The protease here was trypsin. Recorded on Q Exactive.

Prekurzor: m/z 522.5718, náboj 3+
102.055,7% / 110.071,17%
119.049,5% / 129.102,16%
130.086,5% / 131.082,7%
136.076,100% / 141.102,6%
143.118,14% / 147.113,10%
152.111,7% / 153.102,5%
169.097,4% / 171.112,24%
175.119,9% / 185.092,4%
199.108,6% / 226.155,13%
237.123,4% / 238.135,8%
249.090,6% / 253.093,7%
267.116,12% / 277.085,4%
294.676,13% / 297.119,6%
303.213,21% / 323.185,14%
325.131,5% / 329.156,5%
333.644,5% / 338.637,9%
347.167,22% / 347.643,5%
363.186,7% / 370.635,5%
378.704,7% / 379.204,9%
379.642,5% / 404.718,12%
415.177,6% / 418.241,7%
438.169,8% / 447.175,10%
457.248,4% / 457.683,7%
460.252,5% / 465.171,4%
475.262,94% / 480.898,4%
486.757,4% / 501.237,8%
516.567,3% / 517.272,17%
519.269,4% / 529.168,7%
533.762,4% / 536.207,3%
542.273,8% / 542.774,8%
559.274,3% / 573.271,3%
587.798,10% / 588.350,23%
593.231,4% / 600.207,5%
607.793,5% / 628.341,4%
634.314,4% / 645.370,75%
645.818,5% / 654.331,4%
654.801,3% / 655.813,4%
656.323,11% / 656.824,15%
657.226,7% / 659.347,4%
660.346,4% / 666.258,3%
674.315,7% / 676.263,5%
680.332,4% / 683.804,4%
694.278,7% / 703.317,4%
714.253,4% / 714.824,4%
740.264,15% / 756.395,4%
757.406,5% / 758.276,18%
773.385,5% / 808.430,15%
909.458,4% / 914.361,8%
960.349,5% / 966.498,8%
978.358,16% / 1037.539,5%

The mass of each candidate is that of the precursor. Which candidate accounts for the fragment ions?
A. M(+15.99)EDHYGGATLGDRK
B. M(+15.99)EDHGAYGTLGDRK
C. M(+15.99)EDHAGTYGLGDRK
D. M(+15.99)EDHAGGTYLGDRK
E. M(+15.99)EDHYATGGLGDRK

C, namely M(+15.99)EDHAGTYGLGDRK. Ion matches (b and y): 14 for A, 15 for B, 23 for C, 18 for D and 16 for E.

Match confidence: secure
Assignments:
102.06,Imm-E
110.07,Imm-H
129.10,y1-H2O+
130.09,y1-NH3+
136.08,Imm-Y
143.12,int. GL-CO
147.11,y1+
152.11,y2++
171.11,int. GL
238.14,y4++
249.09,a2+
253.09,int. DH
277.09,b2+
294.68,y5++
303.21,y2+
323.19,y6++
329.16,int. GDR
370.64,b7-H2O++
379.64,b7++
404.72,y7++
418.24,y3+
457.25,y4-H2O+
465.17,b4-CH4SO+
475.26,y4+
501.24,p-CH4SO+++
516.57,p-H2O+++
519.27,y10++
529.17,b4+
536.21,b5-CH4SO+
587.80,y11++
588.35,y5+
593.23,b6-CH4SO+
600.21,b5+
628.34,y6-NH3+
645.37,y6+
657.23,b6+
694.28,b7-CH4SO+
740.26,b7-H2O+
758.28,b7+
808.43,y7+
914.36,b9-CH4SO+
960.35,b9-H2O+
966.50,y9+
978.36,b9+
1037.54,y10+